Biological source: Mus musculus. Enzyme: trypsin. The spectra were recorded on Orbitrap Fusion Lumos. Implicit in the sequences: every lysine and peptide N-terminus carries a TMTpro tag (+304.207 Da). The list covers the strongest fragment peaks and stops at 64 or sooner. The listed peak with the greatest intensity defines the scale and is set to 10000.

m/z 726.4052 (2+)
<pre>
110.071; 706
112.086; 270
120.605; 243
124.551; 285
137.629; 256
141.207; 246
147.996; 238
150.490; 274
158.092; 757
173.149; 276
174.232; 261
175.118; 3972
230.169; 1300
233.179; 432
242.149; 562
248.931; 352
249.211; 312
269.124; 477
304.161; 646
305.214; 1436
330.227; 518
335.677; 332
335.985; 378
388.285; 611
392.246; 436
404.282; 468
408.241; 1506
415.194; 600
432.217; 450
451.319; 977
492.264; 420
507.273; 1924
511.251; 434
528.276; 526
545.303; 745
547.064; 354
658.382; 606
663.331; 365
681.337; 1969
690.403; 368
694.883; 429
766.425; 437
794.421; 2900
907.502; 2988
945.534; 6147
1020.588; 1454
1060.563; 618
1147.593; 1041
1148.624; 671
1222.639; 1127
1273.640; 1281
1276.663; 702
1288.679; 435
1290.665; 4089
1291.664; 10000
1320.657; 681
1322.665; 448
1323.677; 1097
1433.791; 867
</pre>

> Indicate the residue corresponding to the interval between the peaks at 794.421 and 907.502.
A gap of 113.081 fits leucine or isoleucine (L/I), residue mass 113.084.

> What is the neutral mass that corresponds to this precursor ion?
With 1.00728 as the proton mass, (m/z − 1.00728) × 2 = 1450.796 Da.

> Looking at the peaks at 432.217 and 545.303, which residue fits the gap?
Taking the difference yields 113.086, in agreement with leucine or isoleucine (L/I), residue mass 113.084.

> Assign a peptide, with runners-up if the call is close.
SDSSIILQER (near certain)

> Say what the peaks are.
immonium R-NH3	112.086
y1-NH3	158.092
y1	175.118
LQ internal	242.149
y2	304.161
cleaved tag	305.214
b1	392.246
y3-NH3	415.194
y3	432.217
b2	507.273
y4-NH3	528.276
y4	545.303
y5	658.382
b4-H2O	663.331
b4	681.337
a5	766.425
b5	794.421
b6	907.502
y8	945.534
b7	1020.588
y9	1060.563

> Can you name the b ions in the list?
b1, b2, b4, b5, b6 and b7.